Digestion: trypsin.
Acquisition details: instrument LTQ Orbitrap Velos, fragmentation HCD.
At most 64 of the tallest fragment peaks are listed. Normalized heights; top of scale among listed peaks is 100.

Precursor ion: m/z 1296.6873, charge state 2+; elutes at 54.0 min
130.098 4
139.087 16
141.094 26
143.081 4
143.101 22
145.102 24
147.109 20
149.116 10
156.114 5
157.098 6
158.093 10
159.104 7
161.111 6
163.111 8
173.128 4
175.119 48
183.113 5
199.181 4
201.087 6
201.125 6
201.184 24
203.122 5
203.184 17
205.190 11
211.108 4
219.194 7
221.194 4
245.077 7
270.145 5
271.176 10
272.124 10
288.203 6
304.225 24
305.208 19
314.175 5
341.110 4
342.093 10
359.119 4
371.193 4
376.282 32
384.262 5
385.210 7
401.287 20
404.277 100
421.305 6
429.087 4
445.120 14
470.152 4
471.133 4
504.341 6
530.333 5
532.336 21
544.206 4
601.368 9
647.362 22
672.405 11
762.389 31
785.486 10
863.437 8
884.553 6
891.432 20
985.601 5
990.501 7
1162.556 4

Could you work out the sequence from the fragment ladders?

The neutral mass calculated from the precursor m/z 1296.6873 and charge 2+ is 2591.360 Da.

The y series goes from the C-terminus, and its starting value is water plus a proton (19.018):
y1 175.119: +156.101 = R
y2 288.203: +113.084 = L/I
y3 401.287: +113.084 = L/I
y4 530.333: +129.046 = E
y5 601.368: +71.035 = A
y6 672.405: +71.037 = A
y7 785.486: +113.081 = L/I
y8 884.553: +99.067 = V
y9 985.601: +101.048 = T
Difference between MH+ and the last y ion: 1606.77 = an unassigned stretch

The b-ion series, read from the N-terminus, with a start of 1.007 (one proton):
b1 404.277: +403.270 = V with the terminal +304.21
b2 532.336: +128.059 = Q
b3 647.362: +115.026 = D
b4 762.389: +115.027 = D
b5 891.432: +129.043 = E
b6 990.501: +99.069 = V
b8 1162.556: +172.055 = a gap consistent with D + G

Across the two ladders, b 1162.556 to the complement of y 985.601: 445.22 = an unassigned stretch

These singly charged ions give only part of the sequence: (+304.21)-VQDDEV[gap 172.055][gap 445.22]TVLAAELLR. L stands for leucine or isoleucine, which have the same mass.

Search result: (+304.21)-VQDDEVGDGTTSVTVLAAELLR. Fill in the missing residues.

172.055: GD, 172.048 by calculation
445.22: GTTSV, 445.217 by calculation
Its calculated mass is 2591.360 Da, and the precursor gives 2591.360.

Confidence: 99%
Fragment assignments: {"175.119": "y1", "288.203": "y2", "401.287": "y3", "530.333": "y4", "601.368": "y5", "672.405": "y6", "785.486": "y7", "884.553": "y8", "985.601": "y9", "404.277": "b1", "532.336": "b2", "647.362": "b3", "762.389": "b4", "891.432": "b5", "990.501": "b6", "1162.556": "b8", "158.093": "y1-NH3", "271.176": "y2-NH3", "384.262": "y3-NH3", "376.282": "a1", "504.341": "a2", "863.437": "a5", "143.081": "int(AA)", "157.098": "int(VG)", "173.128": "int(VT-CO)", "183.113": "int(VT-H2O)", "201.087": "int(AE)", "201.125": "int(VT)", "245.077": "int(DE)", "272.124": "int(VGD)", "314.175": "int(AEL)", "359.119": "int(QDD)", "385.210": "int(LAAE)", "305.208": "intact tag"}